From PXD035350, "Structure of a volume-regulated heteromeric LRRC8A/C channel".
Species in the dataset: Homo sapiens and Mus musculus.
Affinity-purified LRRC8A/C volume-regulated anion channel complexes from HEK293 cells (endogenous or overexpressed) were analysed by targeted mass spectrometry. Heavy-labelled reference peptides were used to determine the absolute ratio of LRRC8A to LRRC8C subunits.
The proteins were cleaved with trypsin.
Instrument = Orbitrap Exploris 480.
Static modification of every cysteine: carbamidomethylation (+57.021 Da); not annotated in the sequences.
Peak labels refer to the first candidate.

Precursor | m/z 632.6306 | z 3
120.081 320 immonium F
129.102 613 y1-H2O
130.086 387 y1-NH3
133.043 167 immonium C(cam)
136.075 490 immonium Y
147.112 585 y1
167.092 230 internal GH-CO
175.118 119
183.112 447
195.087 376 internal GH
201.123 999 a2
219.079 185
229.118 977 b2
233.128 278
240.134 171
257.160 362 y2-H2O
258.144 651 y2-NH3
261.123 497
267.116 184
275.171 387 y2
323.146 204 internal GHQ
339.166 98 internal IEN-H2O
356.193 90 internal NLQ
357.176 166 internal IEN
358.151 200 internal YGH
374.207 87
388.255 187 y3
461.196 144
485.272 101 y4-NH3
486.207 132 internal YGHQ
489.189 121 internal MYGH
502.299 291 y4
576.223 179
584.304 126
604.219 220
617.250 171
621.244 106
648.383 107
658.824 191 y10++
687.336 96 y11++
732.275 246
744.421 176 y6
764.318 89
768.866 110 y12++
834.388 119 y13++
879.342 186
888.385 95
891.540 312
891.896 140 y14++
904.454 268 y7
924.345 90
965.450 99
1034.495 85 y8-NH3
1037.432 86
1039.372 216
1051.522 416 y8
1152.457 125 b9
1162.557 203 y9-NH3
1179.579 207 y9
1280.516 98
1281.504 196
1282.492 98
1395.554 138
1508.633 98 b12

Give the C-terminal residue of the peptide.
K, that is, lysine.

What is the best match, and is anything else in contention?
IDMYGHQFCIENLQK (almost certain, 99%)

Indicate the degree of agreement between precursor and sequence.
The m/z calculates to 632.6308, so the error is -0.3 ppm.

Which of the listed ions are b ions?
b2, b9 and b12.